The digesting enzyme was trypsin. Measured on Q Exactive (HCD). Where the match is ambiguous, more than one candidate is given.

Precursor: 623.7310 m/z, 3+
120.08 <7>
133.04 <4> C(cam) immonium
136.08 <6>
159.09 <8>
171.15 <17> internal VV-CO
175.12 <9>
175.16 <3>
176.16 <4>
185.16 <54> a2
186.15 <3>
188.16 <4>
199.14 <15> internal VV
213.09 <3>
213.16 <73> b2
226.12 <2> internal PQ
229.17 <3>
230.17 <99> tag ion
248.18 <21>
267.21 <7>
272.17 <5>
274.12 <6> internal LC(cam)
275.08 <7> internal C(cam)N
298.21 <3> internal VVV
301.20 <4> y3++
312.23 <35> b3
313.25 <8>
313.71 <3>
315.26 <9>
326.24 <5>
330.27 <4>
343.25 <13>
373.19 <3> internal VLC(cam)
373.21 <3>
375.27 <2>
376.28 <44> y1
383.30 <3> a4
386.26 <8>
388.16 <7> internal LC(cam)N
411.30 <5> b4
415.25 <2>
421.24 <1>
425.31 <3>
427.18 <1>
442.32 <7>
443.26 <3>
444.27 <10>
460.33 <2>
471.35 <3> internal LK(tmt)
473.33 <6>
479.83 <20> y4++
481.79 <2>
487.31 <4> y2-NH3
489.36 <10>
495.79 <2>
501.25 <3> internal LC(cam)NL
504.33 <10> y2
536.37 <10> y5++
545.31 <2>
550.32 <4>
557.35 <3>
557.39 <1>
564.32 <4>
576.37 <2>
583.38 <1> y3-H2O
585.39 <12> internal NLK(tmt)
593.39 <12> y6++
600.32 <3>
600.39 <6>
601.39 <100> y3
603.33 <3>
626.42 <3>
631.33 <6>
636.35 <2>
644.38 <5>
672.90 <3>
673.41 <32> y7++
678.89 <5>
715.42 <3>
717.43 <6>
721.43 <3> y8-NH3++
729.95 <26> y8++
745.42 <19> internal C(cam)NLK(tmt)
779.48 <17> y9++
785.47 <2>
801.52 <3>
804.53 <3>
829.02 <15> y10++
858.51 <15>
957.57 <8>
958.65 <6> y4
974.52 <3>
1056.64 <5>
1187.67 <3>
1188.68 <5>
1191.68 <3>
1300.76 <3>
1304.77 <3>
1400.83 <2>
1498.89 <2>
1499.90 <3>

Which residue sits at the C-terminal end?
That is lysine (K).

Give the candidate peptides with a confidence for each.
- LVVVLC(cam)NLK(tmt)PQK(tmt) - almost certain

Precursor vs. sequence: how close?
theoretical_mz=623.7302; error=+1.3 ppm.

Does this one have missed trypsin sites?
No missed sites.

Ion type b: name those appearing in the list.
b2, b3 and b4.

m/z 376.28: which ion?
m/z 376.28 is labelled y1, which refers to the last residue (K), charge 1+.